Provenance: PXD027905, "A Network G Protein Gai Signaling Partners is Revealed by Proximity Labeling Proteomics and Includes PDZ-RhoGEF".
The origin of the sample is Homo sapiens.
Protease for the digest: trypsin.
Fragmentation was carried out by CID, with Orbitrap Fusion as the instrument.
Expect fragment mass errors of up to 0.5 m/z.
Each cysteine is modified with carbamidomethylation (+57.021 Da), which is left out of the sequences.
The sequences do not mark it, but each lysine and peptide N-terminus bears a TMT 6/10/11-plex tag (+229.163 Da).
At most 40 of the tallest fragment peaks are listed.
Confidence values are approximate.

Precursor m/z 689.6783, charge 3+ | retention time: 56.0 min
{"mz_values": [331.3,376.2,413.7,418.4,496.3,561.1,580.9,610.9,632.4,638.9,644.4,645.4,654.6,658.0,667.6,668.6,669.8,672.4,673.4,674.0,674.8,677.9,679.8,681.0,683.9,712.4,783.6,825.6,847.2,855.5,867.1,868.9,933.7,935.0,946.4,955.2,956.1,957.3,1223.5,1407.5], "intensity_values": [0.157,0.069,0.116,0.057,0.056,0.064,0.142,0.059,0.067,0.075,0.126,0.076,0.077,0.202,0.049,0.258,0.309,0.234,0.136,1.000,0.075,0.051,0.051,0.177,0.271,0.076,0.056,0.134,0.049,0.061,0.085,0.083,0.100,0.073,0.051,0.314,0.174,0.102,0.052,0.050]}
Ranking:
  TSPEMSNSNNDERK: strong, 90%
Formula: C77[13C]8H141N23[15N]2O32S | Measured neutral mass: 2066.013 Da | Order not fixed by the main ion series: P3-E4, M5-R13
Fragment annotation:
* 376.2 = y1
* 712.4 = y10 2+
* 825.6 = y12 2+
* 868.9 = y13 2+
* 331.3 = b1
* 418.4 = b2
* 644.4 = b4
* 683.9 = prec-H2O 3+